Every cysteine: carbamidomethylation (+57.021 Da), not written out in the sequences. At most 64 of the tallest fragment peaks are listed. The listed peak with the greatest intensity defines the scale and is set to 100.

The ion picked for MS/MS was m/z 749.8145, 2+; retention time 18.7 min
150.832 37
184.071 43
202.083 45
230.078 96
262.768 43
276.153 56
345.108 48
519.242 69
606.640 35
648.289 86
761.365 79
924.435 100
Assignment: NDDTEYIENEEK, 0.99
Formula: C61H91N15O29
Calculated mass: 1497.6107 Da
Share of listed intensity explained: 78%
Backbone bonds with an ion: 7 of 11
Labelled peaks: 202.083 (a2) | 230.078 (b2) | 276.153 (y2) | 345.108 (b3) | 519.242 (y4) | 648.289 (y5) | 761.365 (y6) | 924.435 (y7)

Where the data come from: Protease for the digest: trypsin. The data were collected using HCD fragmentation.